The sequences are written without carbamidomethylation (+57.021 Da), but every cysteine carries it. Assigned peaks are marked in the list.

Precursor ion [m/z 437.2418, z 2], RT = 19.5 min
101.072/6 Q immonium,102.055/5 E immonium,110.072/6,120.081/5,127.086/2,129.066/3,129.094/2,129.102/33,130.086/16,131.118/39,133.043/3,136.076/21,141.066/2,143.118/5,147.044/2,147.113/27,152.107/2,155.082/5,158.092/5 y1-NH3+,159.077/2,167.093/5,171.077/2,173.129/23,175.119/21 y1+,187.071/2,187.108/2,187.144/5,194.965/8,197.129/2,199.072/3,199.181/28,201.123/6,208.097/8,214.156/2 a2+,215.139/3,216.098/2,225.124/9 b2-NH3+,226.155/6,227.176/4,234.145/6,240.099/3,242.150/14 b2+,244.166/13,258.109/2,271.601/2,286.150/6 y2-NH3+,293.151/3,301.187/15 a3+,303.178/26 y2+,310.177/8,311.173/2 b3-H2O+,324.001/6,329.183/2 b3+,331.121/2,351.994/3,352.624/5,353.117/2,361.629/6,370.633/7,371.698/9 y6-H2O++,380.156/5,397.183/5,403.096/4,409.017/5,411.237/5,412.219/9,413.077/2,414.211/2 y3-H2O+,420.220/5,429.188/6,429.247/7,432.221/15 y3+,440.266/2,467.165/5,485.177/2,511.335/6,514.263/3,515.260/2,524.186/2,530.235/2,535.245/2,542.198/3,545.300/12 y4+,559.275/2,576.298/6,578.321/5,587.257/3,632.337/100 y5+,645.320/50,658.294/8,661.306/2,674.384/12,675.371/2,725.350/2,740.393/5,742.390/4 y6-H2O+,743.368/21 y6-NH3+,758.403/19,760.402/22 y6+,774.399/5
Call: LQSIEQR (99%)
PTMs: none | Monoisotopic mass: 872.4716 Da | Explained intensity: 35% | Bonds covered: 6 of 6 | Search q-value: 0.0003 | Protein match: Peptide chain release factor 1 (prfA, A0AAP3YD88) | Organism: Bacillus amyloliquefaciens | Residues whose order the peaks leave open: none

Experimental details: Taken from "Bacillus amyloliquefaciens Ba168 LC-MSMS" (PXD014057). In terms of species, the sample is from Bacillus amyloliquefaciens. Shotgun proteomic profiling of the secreted proteins of the biocontrol strain Bacillus amyloliquefaciens Ba168 to identify antimicrobial proteins active against apple blue mold (Penicillium expansum). A single culture supernatant protein sample was analysed; no comparative groups. Culture supernatant proteins precipitated with ammonium sulfate, FASP digestion with trypsin, C18 desalting; nanoLC-MS/MS on C18 (60 min gradient) with Q Exactive, positive mode, data-dependent top10 HCD. Experimental condition: strain: Ba168 (CGMCC 6462); material: culture supernatant proteins; medium: inorganic nitrogen medium (glucose, ammonium sulfate); time: 72 h; extract: ammonium sulfate precipitate, tryptic digest. Enzyme used for proteolysis: trypsin. The mass spectrometer used for acquisition was Q Exactive.